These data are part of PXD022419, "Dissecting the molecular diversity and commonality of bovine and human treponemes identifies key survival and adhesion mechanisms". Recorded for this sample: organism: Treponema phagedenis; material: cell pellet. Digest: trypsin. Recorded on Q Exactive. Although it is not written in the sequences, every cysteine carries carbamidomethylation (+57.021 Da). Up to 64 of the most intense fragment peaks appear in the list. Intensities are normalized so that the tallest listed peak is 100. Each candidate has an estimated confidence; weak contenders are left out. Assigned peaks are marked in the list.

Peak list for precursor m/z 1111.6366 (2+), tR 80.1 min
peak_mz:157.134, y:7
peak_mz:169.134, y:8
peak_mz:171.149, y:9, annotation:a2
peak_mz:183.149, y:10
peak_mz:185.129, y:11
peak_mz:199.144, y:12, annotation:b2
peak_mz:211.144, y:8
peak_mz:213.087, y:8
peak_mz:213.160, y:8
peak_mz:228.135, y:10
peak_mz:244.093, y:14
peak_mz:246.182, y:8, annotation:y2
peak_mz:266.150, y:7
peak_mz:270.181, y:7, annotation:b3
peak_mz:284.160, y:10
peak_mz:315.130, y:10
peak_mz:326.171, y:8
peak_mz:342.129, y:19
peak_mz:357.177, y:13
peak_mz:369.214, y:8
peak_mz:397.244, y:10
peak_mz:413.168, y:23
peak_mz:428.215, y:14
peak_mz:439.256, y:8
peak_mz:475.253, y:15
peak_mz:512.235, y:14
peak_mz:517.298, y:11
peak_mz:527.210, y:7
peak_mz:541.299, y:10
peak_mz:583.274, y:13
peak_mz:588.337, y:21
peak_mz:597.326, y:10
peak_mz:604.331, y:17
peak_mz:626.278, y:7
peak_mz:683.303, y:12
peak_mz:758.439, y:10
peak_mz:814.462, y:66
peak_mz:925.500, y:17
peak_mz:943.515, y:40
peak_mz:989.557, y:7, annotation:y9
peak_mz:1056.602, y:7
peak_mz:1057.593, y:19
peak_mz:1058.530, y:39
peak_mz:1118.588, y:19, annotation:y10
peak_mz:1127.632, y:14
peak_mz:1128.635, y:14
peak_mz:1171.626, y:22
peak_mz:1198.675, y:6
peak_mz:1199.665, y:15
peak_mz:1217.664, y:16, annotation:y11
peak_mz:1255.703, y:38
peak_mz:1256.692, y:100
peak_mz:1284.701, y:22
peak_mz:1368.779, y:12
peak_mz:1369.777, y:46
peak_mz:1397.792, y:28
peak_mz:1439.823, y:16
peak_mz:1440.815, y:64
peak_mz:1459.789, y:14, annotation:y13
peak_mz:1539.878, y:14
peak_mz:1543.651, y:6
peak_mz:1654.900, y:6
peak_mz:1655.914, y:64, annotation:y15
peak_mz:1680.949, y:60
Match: VVASPLPVEIVELN[Deamidated]TVESVVK - 0.70; other - 0.30
Observed mass: 2221.259 Da